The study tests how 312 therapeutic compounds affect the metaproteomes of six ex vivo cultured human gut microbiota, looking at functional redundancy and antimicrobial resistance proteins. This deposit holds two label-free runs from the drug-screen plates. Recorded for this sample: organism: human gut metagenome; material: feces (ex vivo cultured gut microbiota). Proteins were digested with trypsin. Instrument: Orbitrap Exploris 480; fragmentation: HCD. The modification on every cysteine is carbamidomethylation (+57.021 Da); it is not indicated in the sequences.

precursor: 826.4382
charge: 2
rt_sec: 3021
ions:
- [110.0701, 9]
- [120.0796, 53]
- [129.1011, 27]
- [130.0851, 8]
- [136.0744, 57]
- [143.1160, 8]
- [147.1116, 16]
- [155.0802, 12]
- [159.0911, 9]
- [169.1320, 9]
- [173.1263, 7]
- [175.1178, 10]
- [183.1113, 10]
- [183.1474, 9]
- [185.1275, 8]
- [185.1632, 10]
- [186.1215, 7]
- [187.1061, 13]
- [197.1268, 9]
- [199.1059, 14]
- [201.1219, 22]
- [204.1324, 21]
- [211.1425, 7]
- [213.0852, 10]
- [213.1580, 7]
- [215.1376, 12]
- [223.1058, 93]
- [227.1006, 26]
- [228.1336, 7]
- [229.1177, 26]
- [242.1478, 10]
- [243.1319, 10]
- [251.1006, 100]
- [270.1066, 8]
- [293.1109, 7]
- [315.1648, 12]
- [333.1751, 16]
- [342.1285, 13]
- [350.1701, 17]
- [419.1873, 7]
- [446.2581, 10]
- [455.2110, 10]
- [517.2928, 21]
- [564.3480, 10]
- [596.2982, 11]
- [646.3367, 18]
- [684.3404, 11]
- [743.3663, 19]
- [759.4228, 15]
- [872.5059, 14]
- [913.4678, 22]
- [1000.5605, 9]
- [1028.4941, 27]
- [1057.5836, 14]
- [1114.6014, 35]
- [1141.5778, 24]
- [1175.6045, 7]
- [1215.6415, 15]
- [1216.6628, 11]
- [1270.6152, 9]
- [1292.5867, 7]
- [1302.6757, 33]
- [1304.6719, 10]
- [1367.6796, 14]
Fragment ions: b2 251.1006, a2 223.1058, immonium Y 136.0744, y12 1114.6014, y14 1302.6757, y1-18 129.1011, y2 204.1324, y5 517.2928, y6 646.3367, b3 350.1701, y3 333.1751, y1 147.1116, y7 759.4228, y13 1215.6415, y8 872.5059, y11 1057.5836, y2-17 187.1061, int(LE-28) 215.1376, y3-18 315.1648, int(GAL) 242.1478, y4 446.2581, int(LE) 243.1319, y10 1000.5605, int(AL) 185.1275, y1-17 130.0851, y2-18 186.1215, b4-18 419.1873
Candidates:
- SYVSTGGGALLEAIEGK 90%
Molecular formula: C72H118N18O26
Precursor mass error: +9.3 ppm
Matched intensity: 56%
Bonds covered: 14 of 16
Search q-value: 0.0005
Observed mass: 1650.862 Da
Specificity: one end was not made by the enzyme
Order not fixed by the main ion series: S1-Y2, G8-A9